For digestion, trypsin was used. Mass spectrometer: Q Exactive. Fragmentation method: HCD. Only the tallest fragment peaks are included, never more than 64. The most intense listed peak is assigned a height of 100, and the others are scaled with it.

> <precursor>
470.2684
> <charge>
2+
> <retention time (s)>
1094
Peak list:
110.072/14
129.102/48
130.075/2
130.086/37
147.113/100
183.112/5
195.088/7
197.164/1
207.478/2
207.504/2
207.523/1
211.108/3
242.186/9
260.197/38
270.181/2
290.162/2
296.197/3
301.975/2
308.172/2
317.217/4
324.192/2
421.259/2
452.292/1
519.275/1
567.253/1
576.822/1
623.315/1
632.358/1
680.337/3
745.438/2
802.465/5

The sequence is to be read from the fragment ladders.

The precursor ion (m/z 470.2684, charge 2+) has a neutral mass of 938.522 Da.

y ions, from the C-terminus, starting at water plus a proton (19.018):
y1 147.113: +128.095 = K
y2 260.197: +113.084 = L/I
y3 317.217: +57.020 = G
y5 519.275: +202.058 = a gap that fits A + M, or C + V, or D + S (order open)
y6 632.358: +113.083 = L/I
y7 745.438: +113.080 = L/I
y8 802.465: +57.027 = G
MH+ exceeds the last y ion by 137.06, corresponding to H

b ladder, starting at 1.007 for a proton, read from the N-terminus:
b2 195.088: +194.081 = a gap that fits G + H (order open)
b3 308.172: +113.084 = L/I
b4 421.259: +113.087 = L/I
b6 623.315: +202.056 = a gap that fits D + S (order open)
b7 680.337: +57.022 = G
Whole peptide (MH+, less water) minus the last b ion: 241.18 = a gap that fits K + L/I (order open)

Partial sequence: HGLL[202.056 Da]GLK. Leu and Ile weigh the same, so both are written L.

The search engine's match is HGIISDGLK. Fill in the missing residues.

Gap 202.056 -> SD (202.059)
The whole peptide comes to 938.519 Da, against 938.522 measured.

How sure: 99%
Fragment matches: immonium H at 110.072, y1-H2O at 129.102, y1-NH3 at 130.086, y1 at 147.113, b2 at 195.088, y2-H2O at 242.186, y2 at 260.197, b3-H2O at 290.162, b3 at 308.172, y3 at 317.217, b4 at 421.259, y5 at 519.275, b6 at 623.315, y6 at 632.358, b7 at 680.337, y7 at 745.438, y8 at 802.465